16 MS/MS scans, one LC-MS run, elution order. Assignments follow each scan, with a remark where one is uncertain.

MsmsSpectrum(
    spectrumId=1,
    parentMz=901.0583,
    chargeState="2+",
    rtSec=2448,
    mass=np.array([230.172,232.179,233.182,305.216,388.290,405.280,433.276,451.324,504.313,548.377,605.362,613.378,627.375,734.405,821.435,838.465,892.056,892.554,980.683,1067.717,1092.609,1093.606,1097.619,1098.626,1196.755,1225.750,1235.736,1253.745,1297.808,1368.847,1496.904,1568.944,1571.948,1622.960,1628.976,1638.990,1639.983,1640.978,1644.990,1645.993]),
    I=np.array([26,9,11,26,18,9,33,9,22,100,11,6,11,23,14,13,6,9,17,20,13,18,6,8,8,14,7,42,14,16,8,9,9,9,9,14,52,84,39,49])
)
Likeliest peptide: [+304.2071]-QATESK[+304.2071]PK[+304.2071] [0.99]
Identified fragments:
m/z 548.377: y2
m/z 1253.745: b6
m/z 433.276: b1
m/z 305.216: cleaved tag
m/z 734.405: b4
m/z 504.313: b2
m/z 1067.717: y4
m/z 980.683: y3
m/z 1368.847: y7
m/z 1297.808: y6
m/z 1225.750: a6
m/z 821.435: b5
m/z 605.362: b3
m/z 627.375: b6(2+)
m/z 451.324: y1
m/z 405.280: a1
m/z 892.554: precursor-NH3(2+)
m/z 1196.755: y5
m/z 1235.736: b6-H2O
m/z 892.056: precursor-H2O(2+)

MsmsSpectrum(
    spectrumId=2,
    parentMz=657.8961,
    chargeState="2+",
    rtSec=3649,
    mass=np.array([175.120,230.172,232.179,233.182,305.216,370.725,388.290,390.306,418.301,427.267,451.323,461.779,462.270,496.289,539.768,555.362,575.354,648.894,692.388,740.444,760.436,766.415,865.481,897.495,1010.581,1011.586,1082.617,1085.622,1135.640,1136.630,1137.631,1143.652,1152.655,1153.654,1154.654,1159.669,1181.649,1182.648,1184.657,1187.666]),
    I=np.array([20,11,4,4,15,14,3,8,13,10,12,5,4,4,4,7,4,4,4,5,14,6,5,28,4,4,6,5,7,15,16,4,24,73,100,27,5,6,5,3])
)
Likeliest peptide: [+304.2071]-LHGQLSSLR [0.99]
Identified fragments:
m/z 897.495: y8
m/z 175.120: y1
m/z 305.216: cleaved tag
m/z 760.436: y7
m/z 370.725: b4(2+)
m/z 418.301: b1
m/z 427.267: b5(2+)
m/z 390.306: a1
m/z 555.362: b2
m/z 461.779: b6-H2O(2+)
m/z 740.444: b4
m/z 575.354: y5
m/z 462.270: y4
m/z 648.894: precursor-H2O(2+)

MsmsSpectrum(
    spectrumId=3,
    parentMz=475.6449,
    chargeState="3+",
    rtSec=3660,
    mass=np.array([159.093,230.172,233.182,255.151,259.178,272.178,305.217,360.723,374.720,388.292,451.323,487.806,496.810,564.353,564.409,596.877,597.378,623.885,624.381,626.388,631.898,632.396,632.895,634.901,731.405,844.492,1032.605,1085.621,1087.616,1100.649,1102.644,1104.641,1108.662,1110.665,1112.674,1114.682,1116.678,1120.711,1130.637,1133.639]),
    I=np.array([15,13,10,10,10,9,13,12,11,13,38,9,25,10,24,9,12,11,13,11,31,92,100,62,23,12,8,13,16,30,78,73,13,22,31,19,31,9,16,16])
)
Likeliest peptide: [+304.2071]-GRTELLK[+304.2071] [0.50]; [+304.2071]-GRTEILK[+304.2071] [0.25]; [+304.2071]-RSEALLK[+304.2071] [0.10]
Identified fragments under the best match:
m/z 451.323: y1
m/z 564.409: y2
m/z 731.405: b4-NH3
m/z 305.217: cleaved tag
m/z 844.492: b5-NH3
m/z 374.720: b4(2+)
m/z 487.806: b6(2+)

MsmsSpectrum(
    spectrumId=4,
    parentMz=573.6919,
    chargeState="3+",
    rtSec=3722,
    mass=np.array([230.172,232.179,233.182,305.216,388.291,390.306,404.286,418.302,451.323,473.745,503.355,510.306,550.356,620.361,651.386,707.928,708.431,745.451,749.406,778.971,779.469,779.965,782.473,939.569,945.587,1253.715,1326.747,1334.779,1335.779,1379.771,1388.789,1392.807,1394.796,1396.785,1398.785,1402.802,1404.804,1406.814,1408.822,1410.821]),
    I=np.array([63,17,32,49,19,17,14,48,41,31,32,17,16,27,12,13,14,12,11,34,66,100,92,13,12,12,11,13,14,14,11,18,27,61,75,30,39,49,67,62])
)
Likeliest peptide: [+304.2071]-LSDESK[+304.2071]K[+304.2071] [0.90]
Identified fragments:
m/z 305.216: cleaved tag
m/z 418.302: b1
m/z 451.323: y1
m/z 620.361: b3
m/z 390.306: a1
m/z 550.356: y4(2+)
m/z 651.386: y6(2+)
m/z 749.406: b4

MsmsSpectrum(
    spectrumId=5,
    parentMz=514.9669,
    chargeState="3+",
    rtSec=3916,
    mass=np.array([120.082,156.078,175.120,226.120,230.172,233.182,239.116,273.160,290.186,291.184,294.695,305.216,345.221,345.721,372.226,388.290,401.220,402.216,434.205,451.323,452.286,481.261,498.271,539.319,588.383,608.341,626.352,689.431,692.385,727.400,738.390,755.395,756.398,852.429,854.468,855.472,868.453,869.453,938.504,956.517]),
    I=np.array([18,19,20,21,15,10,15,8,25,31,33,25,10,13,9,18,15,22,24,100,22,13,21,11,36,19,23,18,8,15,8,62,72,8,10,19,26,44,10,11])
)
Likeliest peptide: [+304.2071]-FSSEVTHK[+304.2071] [0.99]
Identified fragments:
m/z 451.323: y1
m/z 755.395: b4
m/z 588.383: y2
m/z 294.695: y2(2+)
m/z 305.216: cleaved tag
m/z 626.352: b3
m/z 452.286: b1
m/z 608.341: b3-H2O
m/z 689.431: y3
m/z 120.082: imm(F)
m/z 727.400: a4
m/z 539.319: b2
m/z 854.468: b5
m/z 345.221: y3(2+)

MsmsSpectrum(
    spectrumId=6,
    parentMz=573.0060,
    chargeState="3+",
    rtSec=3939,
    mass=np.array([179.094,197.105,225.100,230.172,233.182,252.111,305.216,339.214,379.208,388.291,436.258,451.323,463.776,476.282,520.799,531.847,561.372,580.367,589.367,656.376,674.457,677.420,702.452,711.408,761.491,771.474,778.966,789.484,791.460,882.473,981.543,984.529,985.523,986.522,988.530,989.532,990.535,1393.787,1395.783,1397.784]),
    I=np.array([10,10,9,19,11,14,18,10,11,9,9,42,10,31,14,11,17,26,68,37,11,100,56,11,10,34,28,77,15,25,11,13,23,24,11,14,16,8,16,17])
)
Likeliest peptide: [+304.2071]-NGLLSHNPEK[+304.2071] [0.99]
Identified fragments:
m/z 677.420: y3
m/z 789.484: b5
m/z 589.367: b3
m/z 702.452: b4
m/z 451.323: y1
m/z 771.474: b5-H2O
m/z 476.282: b2
m/z 580.367: y2
m/z 305.216: cleaved tag
m/z 561.372: a3
m/z 791.460: y4
m/z 252.111: internal-HN
m/z 520.799: b7(2+)
m/z 674.457: a4
m/z 761.491: a5
m/z 197.105: internal-SH-CO
m/z 339.214: y3(2+)
m/z 463.776: b6(2+)
m/z 225.100: internal-SH

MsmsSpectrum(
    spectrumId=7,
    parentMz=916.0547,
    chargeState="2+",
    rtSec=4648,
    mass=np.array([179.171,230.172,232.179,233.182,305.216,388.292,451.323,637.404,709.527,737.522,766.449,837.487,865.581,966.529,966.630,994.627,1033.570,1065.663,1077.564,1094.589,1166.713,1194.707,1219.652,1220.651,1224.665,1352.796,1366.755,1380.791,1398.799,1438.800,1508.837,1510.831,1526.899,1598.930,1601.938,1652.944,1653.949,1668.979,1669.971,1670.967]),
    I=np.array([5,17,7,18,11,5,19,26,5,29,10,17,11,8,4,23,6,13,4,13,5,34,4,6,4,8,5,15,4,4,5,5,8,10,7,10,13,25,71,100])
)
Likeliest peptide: [+304.2071]-K[+304.2071]QEAEWK[+304.2071] [0.99]
Identified fragments:
m/z 1194.707: b5
m/z 737.522: b1
m/z 637.404: y2
m/z 994.627: b3
m/z 451.323: y1
m/z 837.487: y4
m/z 1380.791: b6
m/z 1065.663: b4
m/z 1094.589: y6
m/z 865.581: b2
m/z 305.216: cleaved tag
m/z 766.449: y3
m/z 966.529: y5
m/z 1352.796: a6
m/z 1166.713: a5
m/z 709.527: a1
m/z 1077.564: y6-NH3
m/z 966.630: a3

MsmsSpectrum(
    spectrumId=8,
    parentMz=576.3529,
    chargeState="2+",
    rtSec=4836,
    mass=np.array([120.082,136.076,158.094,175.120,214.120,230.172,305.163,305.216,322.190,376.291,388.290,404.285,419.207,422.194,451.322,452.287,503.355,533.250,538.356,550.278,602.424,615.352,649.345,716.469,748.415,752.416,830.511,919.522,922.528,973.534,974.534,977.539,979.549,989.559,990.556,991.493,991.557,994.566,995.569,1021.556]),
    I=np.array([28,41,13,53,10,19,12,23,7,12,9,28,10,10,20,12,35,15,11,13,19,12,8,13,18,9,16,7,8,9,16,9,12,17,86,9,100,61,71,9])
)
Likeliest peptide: [+304.2071]-VVVNNFR [0.99]
Identified fragments:
m/z 175.120: y1
m/z 503.355: b2
m/z 120.082: imm(F)
m/z 404.285: b1
m/z 305.216: cleaved tag
m/z 602.424: b3
m/z 748.415: y6
m/z 830.511: b5
m/z 533.250: y4-NH3
m/z 550.278: y4
m/z 158.094: y1-NH3
m/z 716.469: b4
m/z 376.291: a1
m/z 305.163: y2-NH3
m/z 419.207: y3-NH3
m/z 649.345: y5
m/z 322.190: y2

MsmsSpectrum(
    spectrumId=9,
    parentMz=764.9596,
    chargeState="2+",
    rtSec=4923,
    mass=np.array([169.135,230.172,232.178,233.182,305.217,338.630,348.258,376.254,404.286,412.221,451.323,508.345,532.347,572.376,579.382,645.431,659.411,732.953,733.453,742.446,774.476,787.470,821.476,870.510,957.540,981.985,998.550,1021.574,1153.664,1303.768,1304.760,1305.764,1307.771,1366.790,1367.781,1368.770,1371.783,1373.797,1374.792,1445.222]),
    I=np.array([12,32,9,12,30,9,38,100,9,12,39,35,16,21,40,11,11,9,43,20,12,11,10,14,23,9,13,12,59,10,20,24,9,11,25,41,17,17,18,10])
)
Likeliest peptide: [+304.2071]-APVSGAYAGK[+304.2071] [0.99]
Identified fragments:
m/z 376.254: b1
m/z 1153.664: y9
m/z 579.382: y3
m/z 451.323: y1
m/z 348.258: a1
m/z 508.345: y2
m/z 305.217: cleaved tag
m/z 957.540: y7
m/z 572.376: b3
m/z 742.446: y4
m/z 870.510: y6
m/z 1021.574: b8
m/z 412.221: internal-PVSGA
m/z 659.411: b4
m/z 787.470: b6

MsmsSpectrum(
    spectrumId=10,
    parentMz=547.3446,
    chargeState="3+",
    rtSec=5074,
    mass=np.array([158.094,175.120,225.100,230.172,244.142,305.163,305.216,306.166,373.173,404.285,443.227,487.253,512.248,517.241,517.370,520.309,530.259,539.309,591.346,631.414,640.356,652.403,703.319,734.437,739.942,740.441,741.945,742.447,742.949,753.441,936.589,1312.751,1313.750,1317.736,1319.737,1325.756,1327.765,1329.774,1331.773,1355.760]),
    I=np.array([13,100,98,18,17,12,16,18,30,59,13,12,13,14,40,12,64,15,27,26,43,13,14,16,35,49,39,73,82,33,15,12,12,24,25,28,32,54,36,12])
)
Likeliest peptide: [+304.2071]-TNAISEIK[+304.2071]R [0.90]
Identified fragments:
m/z 175.120: y1
m/z 591.346: b3
m/z 305.216: cleaved tag
m/z 936.589: y5
m/z 158.094: y1-NH3
m/z 520.309: b2
Probable co-eluting peptide: [+304.2071]-VLNQQLTNHIR, 3+, precursor 547.33. Ions: b2 517.370, y4 539.309, b3 631.414, y5 640.356, y6 753.441

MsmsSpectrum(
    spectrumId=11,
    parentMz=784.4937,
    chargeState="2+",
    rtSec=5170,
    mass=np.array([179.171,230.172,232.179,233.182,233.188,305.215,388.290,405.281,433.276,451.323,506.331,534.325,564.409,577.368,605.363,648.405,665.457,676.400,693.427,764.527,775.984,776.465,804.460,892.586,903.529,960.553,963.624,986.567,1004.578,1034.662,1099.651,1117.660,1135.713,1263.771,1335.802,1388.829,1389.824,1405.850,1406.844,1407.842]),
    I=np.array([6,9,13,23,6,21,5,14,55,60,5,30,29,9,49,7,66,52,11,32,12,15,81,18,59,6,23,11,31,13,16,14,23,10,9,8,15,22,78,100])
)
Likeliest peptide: [+304.2071]-QTAAQVTLK[+304.2071] [0.99]
Identified fragments:
m/z 804.460: b5
m/z 665.457: y3
m/z 451.323: y1
m/z 903.529: b6
m/z 433.276: b1
m/z 676.400: b4
m/z 605.363: b3
m/z 764.527: y4
m/z 1004.578: b7
m/z 534.325: b2
m/z 564.409: y2
m/z 1135.713: y8
m/z 963.624: y6
m/z 305.215: cleaved tag
m/z 892.586: y5
m/z 1099.651: b8-H2O
m/z 776.465: a5
m/z 1117.660: b8
m/z 405.281: a1
m/z 1034.662: y7
m/z 775.984: precursor-NH3(2+)
m/z 986.567: b7-H2O
m/z 577.368: a3
m/z 648.405: a4
m/z 506.331: a2

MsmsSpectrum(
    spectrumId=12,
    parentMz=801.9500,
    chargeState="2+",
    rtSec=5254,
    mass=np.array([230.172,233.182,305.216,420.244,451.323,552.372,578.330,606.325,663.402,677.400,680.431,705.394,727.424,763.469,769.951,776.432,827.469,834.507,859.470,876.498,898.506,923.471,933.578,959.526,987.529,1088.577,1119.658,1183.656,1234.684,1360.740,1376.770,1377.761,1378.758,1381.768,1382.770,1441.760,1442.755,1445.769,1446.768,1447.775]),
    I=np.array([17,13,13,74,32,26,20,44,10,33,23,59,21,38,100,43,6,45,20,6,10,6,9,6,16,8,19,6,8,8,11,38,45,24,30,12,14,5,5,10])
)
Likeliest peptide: [+304.2071]-DWVAM[+15.9949]QTK[+304.2071] [0.99]
Identified fragments:
m/z 769.951: precursor-CH4SO(2+)
m/z 420.244: b1
m/z 705.394: b3
m/z 834.507: y5-CH4SO
m/z 606.325: b2
m/z 776.432: b4
m/z 763.469: y4-CH4SO
m/z 677.400: a3
m/z 451.323: y1
m/z 552.372: y2
m/z 680.431: y3
m/z 859.470: b5-CH4SO
m/z 578.330: a2
m/z 1119.658: y7-CH4SO
m/z 987.529: b6-CH4SO
m/z 305.216: cleaved tag
m/z 898.506: y5
m/z 663.402: y3-NH3
m/z 933.578: y6-CH4SO
m/z 1088.577: b7-CH4SO
m/z 1183.656: y7
m/z 827.469: y4
m/z 923.471: b5

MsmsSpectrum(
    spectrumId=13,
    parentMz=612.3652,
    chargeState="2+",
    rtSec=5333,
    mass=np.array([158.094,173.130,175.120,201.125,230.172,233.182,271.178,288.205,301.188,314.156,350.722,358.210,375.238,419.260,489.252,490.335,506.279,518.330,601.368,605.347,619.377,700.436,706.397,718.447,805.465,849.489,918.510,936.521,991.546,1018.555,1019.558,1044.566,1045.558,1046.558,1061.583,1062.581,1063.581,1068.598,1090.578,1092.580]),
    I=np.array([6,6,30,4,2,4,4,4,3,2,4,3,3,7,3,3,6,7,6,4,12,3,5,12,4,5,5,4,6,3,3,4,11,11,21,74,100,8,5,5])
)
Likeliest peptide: [+304.2071]-NVTVMSLR [0.99]
Identified fragments:
m/z 175.120: y1
m/z 718.447: b4
m/z 619.377: b3
m/z 518.330: b2
m/z 419.260: b1
m/z 158.094: y1-NH3
m/z 601.368: b3-H2O
m/z 506.279: y4
m/z 849.489: b5
m/z 706.397: y6
m/z 918.510: b6-H2O
m/z 936.521: b6
m/z 805.465: y7
m/z 271.178: y2-NH3
m/z 288.205: y2
m/z 605.347: y5
m/z 358.210: y3-NH3
m/z 700.436: b4-H2O
m/z 375.238: y3
m/z 489.252: y4-NH3
m/z 490.335: a2

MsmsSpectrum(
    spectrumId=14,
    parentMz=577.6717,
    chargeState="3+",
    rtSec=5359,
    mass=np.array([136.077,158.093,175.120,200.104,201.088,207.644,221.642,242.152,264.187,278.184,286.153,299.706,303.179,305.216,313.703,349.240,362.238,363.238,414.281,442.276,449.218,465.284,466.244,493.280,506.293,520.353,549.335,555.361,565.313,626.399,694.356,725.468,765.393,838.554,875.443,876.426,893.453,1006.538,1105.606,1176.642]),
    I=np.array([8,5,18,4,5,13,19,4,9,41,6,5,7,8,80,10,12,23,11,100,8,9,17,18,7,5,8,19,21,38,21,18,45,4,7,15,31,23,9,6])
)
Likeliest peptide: [+304.2071]-HIAVLQAEVYGAR [0.99]
Identified fragments:
m/z 442.276: b1
m/z 313.703: b3(2+)
m/z 765.393: y7
m/z 278.184: b2(2+)
m/z 626.399: b3
m/z 893.453: y8
m/z 363.238: b4(2+)
m/z 1006.538: y9
m/z 565.313: y5
m/z 694.356: y6
m/z 555.361: b2
m/z 221.642: b1(2+)
m/z 725.468: b4
m/z 175.120: y1
m/z 466.244: y4
m/z 876.426: y8-NH3
m/z 414.281: a1
m/z 1105.606: y10
m/z 449.218: y4-NH3
m/z 305.216: cleaved tag
m/z 136.077: imm(Y)
m/z 875.443: y8-H2O
m/z 303.179: y3
m/z 1176.642: y11
m/z 286.153: y3-NH3
m/z 201.088: internal-AE
m/z 158.093: y1-NH3
m/z 838.554: b5
m/z 200.104: internal-QA
m/z 242.152: internal-LQ

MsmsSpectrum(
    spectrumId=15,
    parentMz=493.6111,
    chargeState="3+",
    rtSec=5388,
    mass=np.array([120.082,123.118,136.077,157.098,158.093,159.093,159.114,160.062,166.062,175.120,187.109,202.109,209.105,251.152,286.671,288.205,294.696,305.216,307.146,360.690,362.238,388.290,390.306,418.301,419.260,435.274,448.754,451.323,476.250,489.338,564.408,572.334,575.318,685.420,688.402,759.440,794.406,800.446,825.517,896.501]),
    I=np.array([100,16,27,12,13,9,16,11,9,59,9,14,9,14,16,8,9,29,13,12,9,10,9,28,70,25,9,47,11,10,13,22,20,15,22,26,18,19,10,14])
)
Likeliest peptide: [+304.2071]-NPYDLHFIR [0.99]
Identified fragments:
m/z 120.082: imm(F)
m/z 419.260: b1
m/z 175.120: y1
m/z 305.216: cleaved tag
m/z 136.077: imm(Y)
m/z 435.274: y3
m/z 572.334: y4
m/z 800.446: y6
m/z 794.406: b4
m/z 286.671: y4(2+)
m/z 685.420: y5
m/z 251.152: internal-LH
m/z 158.093: y1-NH3
m/z 288.205: y2

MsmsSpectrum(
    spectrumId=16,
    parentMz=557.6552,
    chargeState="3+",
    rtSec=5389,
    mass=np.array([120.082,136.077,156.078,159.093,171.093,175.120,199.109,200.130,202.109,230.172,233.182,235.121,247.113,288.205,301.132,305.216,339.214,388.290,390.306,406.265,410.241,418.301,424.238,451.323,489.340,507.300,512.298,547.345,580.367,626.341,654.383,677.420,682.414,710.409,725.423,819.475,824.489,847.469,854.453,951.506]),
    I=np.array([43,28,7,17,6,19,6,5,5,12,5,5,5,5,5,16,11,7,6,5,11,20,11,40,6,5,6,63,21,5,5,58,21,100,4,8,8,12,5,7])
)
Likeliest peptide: [+304.2071]-LEYHFPEK[+304.2071] [0.99]
Identified fragments:
m/z 710.409: b3
m/z 547.345: b2
m/z 677.420: y3
m/z 120.082: imm(F)
m/z 451.323: y1
m/z 136.077: imm(Y)
m/z 682.414: a3
m/z 580.367: y2
m/z 418.301: b1
m/z 305.216: cleaved tag
m/z 847.469: b4
m/z 339.214: y3(2+)
m/z 424.238: b4(2+)
m/z 819.475: a4
m/z 824.489: y4
m/z 390.306: a1
m/z 301.132: internal-YH

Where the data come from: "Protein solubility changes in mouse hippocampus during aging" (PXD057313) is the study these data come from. The sample was taken from Mus musculus. The study examines how protein solubility changes in the mouse hippocampus during aging, profiling soluble and insoluble protein fractions. Samples from different ages and fractions were labelled with 18-plex TMT, pooled, and fractionated by basic pH reverse phase chromatography, so each run holds all conditions. Conditions of this sample: run type: fraction series; material: hippocampus; fraction: 1. The proteins were cleaved with trypsin. Fragmentation was carried out by HCD, with Orbitrap Exploris 480 as the instrument.